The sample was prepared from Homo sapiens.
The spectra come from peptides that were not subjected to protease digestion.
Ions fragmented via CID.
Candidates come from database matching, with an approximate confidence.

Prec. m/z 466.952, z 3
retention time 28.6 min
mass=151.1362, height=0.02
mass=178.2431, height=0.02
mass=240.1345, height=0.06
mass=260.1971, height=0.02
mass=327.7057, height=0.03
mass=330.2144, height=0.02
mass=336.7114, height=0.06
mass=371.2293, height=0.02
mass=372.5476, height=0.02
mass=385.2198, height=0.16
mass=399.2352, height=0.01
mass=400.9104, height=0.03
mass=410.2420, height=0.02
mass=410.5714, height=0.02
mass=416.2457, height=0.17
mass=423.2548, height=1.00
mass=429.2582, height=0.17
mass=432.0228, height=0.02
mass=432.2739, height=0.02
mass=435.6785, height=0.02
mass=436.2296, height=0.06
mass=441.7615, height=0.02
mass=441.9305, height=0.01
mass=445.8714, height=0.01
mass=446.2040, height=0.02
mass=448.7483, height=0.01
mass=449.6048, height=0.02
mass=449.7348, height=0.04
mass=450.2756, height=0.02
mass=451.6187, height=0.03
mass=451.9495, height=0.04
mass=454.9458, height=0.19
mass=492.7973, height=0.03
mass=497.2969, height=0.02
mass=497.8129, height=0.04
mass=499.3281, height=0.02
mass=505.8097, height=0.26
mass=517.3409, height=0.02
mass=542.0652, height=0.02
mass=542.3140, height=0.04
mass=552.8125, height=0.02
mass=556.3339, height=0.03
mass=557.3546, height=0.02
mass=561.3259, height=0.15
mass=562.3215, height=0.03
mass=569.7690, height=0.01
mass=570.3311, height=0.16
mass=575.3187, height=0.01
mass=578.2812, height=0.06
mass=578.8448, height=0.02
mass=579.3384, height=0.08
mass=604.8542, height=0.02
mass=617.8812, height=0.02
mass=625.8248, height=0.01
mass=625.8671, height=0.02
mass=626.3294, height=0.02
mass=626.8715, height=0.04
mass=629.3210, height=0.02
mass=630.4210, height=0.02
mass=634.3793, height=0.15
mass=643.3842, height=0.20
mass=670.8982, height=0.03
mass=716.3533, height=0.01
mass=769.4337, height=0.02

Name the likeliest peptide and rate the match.
REIVRDIKEKL, 99%

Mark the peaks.
260.20 [y2]; 327.71 [b5^2]; 371.23 [y3-18]; 385.22 [b6^2]; 399.24 [b3]; 441.76 [b7^2]; 497.30 [b8-17^2]; 499.33 [y4-18]; 505.81 [b8^2]; 557.35 [y9^2]; 561.33 [b9-18^2]; 570.33 [b9^2]; 625.87 [b10-17^2]; 630.42 [y5]; 634.38 [b10^2]; 769.43 [b6]